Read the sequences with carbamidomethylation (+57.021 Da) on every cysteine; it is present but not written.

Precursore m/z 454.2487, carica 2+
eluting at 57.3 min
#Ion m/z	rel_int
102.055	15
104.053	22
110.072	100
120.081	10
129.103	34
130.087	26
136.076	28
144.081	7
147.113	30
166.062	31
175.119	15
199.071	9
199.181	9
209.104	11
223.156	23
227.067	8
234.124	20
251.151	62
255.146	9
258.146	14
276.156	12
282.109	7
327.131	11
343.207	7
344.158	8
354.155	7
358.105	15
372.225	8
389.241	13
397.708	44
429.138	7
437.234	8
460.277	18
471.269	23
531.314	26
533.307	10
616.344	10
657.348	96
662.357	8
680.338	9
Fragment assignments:
* 175.119 = y1
* 343.207 = y3
* 471.269 = y4
* 657.348 = y5
* 397.708 = y6++
* 251.151 = b2
* 437.234 = b3
* 255.146 = y2-NH3
* 223.156 = a2
* 110.072 = Imm-H
Sequences that fit:
  LHWQAPR (98%)
Theoretical neutral mass: 906.4824 Da | Precursor mass error: +0.5 ppm | Explained intensity: 47% | Protein match: Solute carrier family 12 member 9 (SLC12A9, A0A8V0Z3F6) | Taxon: Gallus gallus | Observed mass: 906.483 Da

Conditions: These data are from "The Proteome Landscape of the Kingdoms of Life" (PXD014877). The proteins had been digested by trypsin. Fragmentation was carried out by HCD, with Q Exactive as the instrument.